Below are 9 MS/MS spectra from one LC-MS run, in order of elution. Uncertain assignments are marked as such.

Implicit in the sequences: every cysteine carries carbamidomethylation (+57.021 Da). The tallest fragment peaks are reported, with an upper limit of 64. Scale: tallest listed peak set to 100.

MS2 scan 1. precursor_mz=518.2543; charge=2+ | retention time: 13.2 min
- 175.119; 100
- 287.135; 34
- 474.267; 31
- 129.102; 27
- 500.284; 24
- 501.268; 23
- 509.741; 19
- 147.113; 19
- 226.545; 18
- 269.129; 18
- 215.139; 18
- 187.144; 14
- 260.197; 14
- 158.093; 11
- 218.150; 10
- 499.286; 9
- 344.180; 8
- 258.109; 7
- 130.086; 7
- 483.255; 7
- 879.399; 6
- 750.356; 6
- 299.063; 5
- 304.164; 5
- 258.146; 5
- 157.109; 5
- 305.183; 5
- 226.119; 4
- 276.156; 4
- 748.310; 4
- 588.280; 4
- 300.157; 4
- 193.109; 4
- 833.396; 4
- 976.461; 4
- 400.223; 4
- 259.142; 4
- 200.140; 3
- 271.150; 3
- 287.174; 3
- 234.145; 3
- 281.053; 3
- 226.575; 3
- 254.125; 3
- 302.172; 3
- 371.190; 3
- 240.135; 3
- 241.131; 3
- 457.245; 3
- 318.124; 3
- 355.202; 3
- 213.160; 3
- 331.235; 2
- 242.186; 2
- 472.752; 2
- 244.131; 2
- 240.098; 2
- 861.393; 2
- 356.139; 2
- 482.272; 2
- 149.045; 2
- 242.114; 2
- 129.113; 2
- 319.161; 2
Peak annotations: 175.119 y1 +R | 750.356 y6 | 879.399 y7 +E | 588.280 b5 | 748.310 b6 +C | 861.393 b7 +I | 157.109 y1-H2O | 158.093 y1-NH3 | 269.129 b2-NH3 | 129.113 a1 | 833.396 a7 | 509.741 precursor-NH3²⁺
Peptide call: RESTNCIR, probability 80%

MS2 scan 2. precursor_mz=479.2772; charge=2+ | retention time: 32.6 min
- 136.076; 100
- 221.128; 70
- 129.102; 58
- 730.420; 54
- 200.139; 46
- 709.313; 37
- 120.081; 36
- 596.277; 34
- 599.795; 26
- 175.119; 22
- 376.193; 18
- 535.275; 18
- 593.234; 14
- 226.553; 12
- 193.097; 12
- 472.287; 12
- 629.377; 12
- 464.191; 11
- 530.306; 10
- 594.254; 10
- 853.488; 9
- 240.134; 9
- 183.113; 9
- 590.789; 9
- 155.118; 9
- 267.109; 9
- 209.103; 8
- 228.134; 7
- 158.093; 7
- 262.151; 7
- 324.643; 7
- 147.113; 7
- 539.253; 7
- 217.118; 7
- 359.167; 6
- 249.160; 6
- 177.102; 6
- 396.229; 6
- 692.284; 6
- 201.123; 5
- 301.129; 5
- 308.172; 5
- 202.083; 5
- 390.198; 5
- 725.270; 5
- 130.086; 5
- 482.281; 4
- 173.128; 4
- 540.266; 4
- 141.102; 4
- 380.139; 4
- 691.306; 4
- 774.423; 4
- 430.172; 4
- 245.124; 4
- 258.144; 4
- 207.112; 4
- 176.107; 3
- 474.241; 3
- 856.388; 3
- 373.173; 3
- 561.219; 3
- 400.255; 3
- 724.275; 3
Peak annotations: 175.119 y1 +R | 530.306 y4 +QNI | 629.377 y5 +V | 730.420 y6 +T | 228.134 b2 +NI | 158.093 y1-NH3 | 200.139 a2
Peptide call: NITVQNIR, probability 55%
Probable co-eluting peptide: YYHEMIGYNSR (3+), giving 262.151 y2 | 376.193 y3 | 464.191 b3 | 539.253 y4 | 593.234 b4 | 596.277 y5 | 724.275 b5

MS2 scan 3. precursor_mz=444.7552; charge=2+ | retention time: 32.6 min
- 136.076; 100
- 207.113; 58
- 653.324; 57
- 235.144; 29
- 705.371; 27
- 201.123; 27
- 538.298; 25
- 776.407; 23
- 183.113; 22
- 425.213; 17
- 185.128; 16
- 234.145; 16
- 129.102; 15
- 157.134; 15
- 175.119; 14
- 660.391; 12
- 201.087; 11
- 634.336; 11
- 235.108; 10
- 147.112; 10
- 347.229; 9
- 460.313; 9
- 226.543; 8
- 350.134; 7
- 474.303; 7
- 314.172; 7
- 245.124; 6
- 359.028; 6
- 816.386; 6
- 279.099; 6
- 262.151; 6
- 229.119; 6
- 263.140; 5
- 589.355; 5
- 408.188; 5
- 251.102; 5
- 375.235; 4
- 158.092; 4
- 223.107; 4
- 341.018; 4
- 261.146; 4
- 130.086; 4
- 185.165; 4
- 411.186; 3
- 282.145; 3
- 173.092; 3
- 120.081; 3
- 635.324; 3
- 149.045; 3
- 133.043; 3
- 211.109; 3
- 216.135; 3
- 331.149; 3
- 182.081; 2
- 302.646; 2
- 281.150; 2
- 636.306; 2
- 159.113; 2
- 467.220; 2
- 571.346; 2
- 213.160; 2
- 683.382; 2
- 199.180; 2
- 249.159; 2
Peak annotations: 147.112 y1 +K | 234.145 y2 +S | 347.229 y3 +I | 460.313 y4 +I | 589.355 y5 +E | 660.391 y6 +A | 229.119 b2 +EV | 129.102 y1-H2O | 130.086 y1-NH3 | 216.135 y2-H2O | 571.346 y5-H2O | 211.109 b2-H2O | 282.145 b3-H2O | 411.186 b4-H2O | 201.123 a2
Peptide call: EVAEIISK, probability 98%
Chemical formula: C39H69N9O14
Organism: Fervidobacterium pennivorans

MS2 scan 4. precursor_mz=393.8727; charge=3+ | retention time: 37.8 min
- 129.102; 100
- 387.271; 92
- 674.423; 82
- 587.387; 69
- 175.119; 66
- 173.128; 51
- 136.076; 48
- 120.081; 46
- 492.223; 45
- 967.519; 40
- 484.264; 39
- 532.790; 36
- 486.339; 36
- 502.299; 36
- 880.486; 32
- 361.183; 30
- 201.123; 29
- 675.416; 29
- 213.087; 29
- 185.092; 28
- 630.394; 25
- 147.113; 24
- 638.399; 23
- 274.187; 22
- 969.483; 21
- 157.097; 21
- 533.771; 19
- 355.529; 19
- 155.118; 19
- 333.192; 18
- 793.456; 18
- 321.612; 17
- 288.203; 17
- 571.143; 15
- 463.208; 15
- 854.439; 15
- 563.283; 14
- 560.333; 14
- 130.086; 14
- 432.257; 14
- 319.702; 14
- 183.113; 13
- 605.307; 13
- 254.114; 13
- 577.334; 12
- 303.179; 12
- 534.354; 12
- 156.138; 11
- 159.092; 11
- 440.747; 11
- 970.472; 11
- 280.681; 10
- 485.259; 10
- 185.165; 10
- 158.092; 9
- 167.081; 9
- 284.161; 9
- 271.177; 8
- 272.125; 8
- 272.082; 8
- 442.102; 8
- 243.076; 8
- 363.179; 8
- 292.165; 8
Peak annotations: 147.113 y1 +K | 333.192 y2 +W | 563.283 y4 +TE | 854.439 y6 +YK | 533.771 y8²⁺ +PD | 129.102 y1-H2O | 130.086 y1-NH3 | 136.076 Imm-Y | 159.092 Imm-W
Peptide call: IPDYKTEWK, probability 90%
Chemical formula: C56H82N12O16
Organism: Fervidobacterium pennivorans
Probable co-eluting peptide: LSTVVLR (2+), giving 175.119 y1 | 201.123 b2 | 288.203 y2 | 387.271 y3 | 486.339 y4 | 587.387 y5 | 674.423 y6

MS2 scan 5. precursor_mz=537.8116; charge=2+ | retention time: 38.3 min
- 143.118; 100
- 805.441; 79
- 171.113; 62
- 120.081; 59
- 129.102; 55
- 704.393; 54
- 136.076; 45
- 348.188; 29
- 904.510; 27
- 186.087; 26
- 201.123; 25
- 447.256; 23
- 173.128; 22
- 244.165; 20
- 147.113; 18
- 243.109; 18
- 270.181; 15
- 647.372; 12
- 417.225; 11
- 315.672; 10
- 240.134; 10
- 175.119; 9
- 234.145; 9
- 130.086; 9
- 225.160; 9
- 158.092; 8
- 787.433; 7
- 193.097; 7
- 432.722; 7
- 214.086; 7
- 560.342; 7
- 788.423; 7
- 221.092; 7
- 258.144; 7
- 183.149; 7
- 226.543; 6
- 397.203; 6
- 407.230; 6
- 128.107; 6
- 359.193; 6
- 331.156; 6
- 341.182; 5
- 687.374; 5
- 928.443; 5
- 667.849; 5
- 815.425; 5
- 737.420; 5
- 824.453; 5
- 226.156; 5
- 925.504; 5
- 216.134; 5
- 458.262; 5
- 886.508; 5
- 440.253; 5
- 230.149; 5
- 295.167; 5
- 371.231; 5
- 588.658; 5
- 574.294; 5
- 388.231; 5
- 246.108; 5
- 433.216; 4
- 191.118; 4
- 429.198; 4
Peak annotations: 147.113 y1 +K | 201.123 b2 +LS | 458.262 b4 +EK | 315.672 b6²⁺ +AT | 687.374 b7 +G | 815.425 b8 +Q | 129.102 y1-H2O | 130.086 y1-NH3 | 371.231 y3-NH3 | 440.253 b4-H2O | 173.128 a2 | 787.433 a8
Peptide call: LSEKATGQLK, probability 75%

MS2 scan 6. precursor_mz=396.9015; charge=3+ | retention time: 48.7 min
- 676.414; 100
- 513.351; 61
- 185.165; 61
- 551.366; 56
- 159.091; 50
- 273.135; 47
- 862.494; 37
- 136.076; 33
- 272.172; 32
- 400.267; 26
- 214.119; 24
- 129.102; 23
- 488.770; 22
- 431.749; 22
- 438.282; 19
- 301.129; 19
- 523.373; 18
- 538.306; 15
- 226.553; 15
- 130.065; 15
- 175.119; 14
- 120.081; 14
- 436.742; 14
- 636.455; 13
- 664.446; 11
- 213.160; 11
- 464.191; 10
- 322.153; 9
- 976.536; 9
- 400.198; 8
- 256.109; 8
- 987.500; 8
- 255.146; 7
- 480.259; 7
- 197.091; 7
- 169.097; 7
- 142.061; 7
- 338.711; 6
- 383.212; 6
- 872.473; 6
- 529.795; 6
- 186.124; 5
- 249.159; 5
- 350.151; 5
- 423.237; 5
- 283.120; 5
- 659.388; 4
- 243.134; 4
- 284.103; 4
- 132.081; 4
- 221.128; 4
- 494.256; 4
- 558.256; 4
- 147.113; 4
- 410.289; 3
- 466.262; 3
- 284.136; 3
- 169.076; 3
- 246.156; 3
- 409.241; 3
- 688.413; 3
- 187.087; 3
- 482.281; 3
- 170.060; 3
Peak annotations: 175.119 y1 +R | 272.172 y2 +P | 400.267 y3 +K | 513.351 y4 +L | 676.414 y5 +Y | 338.711 y5²⁺ | 862.494 y6 +W | 431.749 y6²⁺ | 976.536 y7 +N | 488.770 y7²⁺ | 538.306 y8²⁺ +V | 213.160 b2 +IV | 255.146 y2-NH3 | 659.388 y5-NH3 | 423.237 y6-NH3²⁺ | 480.259 y7-NH3²⁺ | 529.795 y8-NH3²⁺ | 185.165 a2 | 186.124 VN-CO internal | 214.119 VN internal | 273.135 NW-CO internal | 301.129 NW internal | 322.153 WY-CO internal | 350.151 WY internal | 400.198 VNW internal | 464.191 NWY internal | 136.076 Imm-Y | 159.091 Imm-W
Peptide call: IVNWYLKPR, probability 95%
Chemical formula: C58H89N15O12
Organism: Fervidobacterium pennivorans

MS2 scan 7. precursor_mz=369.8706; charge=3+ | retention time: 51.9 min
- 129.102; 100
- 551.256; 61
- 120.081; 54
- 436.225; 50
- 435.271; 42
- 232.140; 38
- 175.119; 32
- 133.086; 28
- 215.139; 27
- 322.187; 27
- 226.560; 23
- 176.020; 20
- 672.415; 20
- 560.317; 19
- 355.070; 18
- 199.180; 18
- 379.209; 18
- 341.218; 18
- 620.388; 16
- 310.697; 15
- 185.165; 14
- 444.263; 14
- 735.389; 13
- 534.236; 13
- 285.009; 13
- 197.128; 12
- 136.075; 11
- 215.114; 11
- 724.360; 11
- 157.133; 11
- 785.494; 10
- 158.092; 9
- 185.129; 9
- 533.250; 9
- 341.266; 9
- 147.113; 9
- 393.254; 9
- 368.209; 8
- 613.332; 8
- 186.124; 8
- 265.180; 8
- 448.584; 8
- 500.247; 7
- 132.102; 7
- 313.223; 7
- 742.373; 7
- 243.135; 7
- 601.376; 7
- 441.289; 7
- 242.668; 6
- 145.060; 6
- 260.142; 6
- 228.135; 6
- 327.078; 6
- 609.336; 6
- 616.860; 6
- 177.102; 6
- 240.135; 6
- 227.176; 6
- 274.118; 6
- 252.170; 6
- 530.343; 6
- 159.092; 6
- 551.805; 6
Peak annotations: nothing assigned
Peptide call: no reliable match

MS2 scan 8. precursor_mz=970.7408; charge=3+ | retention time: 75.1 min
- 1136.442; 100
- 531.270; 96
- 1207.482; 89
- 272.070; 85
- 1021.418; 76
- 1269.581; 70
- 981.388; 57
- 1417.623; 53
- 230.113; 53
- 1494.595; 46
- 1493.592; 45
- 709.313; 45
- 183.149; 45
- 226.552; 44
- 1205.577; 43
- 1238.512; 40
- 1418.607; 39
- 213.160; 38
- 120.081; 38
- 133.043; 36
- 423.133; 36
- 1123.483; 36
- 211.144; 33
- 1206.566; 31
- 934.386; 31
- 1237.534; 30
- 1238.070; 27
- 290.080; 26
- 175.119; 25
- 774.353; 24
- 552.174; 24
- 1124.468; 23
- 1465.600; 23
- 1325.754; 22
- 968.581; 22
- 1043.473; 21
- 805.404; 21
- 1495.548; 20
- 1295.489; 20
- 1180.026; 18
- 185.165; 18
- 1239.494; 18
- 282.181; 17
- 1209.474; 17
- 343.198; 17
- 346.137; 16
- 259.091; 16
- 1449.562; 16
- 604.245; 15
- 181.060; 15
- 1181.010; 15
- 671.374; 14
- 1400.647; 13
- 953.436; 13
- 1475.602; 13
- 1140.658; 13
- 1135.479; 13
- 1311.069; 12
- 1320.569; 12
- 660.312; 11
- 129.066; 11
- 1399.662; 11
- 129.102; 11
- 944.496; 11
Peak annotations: nothing assigned
Peptide call: unassigned

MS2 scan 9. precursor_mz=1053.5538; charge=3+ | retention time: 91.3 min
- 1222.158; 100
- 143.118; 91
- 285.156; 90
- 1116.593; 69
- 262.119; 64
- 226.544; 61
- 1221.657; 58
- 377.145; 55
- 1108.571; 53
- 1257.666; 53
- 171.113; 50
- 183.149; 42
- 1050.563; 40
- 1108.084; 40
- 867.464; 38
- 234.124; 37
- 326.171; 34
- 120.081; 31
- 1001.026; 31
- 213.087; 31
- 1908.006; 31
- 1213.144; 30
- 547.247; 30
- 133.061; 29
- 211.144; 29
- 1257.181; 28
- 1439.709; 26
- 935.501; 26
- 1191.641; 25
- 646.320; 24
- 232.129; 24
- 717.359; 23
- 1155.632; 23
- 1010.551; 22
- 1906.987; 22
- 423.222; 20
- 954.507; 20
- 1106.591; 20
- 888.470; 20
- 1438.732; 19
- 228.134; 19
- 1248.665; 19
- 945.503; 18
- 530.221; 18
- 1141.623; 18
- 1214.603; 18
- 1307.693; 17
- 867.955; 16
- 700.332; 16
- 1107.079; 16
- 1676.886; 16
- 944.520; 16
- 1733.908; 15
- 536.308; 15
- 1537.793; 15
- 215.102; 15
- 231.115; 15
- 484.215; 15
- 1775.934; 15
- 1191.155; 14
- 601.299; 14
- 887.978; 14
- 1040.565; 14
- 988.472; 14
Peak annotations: nothing assigned
Peptide call: unknown

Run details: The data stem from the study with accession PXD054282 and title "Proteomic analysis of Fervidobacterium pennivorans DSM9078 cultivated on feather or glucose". Sample: Fervidobacterium pennivorans DSM 9078. The study asks which enzymes the thermophilic anaerobe Fervidobacterium pennivorans DSM 9078 uses to degrade chicken feather keratin. Cells were grown with feather or glucose as the sole carbon source, and both the cellular proteome and the exoproteome were analysed by label-free shotgun proteomics. Recorded for this sample: strain: DSM 9078; genome: CP003260. The protease here was trypsin. Spectrometer: Orbitrap Exploris 480.